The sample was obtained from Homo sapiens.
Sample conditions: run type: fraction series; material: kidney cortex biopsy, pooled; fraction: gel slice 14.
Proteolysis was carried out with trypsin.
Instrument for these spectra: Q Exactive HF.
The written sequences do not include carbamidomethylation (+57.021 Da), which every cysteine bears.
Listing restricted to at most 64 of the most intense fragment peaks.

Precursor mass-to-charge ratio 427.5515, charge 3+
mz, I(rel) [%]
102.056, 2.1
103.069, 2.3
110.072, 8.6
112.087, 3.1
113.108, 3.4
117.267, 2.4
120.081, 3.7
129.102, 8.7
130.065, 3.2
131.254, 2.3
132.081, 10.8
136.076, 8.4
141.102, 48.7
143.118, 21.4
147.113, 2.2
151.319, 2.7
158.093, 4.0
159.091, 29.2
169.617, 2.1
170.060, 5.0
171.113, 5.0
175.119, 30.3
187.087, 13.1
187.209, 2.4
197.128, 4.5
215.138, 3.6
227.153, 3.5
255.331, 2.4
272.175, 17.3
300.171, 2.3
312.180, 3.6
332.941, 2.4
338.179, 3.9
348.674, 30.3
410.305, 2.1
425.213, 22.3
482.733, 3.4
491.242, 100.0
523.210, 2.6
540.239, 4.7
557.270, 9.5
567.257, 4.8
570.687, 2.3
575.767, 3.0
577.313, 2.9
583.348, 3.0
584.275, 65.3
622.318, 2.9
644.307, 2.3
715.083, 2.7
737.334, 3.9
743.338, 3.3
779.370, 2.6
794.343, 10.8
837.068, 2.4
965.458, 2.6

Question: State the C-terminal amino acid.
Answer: It is arginine (R).

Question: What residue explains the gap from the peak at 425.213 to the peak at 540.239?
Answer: The gap equals 115.026 and corresponds to aspartate (D), which has a residue mass of 115.027.

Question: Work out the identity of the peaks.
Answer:
* 175.119 = y1 +R
* 338.179 = y2 +Y
* 425.213 = y3 +S
* 540.239 = y4 +D
* 348.674 = y5^2+ +R
* 491.242 = y8^2+ +GID
* 584.275 = y9^2+ +W
* 300.171 = b2 +LW
* 158.093 = y1-NH3
* 523.210 = y4-NH3
* 794.343 = y6-NH3
* 482.733 = y8-NH3^2+
* 575.767 = y9-NH3^2+
* 272.175 = a2
* 143.118 = int. GI-CO
* 171.113 = int. GI
* 112.087 = R-NH3 immonium
* 136.076 = Y immonium
* 159.091 = W immonium

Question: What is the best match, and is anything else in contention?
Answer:
- LWGIDRDSYR [99%]

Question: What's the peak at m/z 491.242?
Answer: The ion at m/z 491.242 is y8^2+, corresponding to the last 8 residues (GIDRDSYR), charge 2+.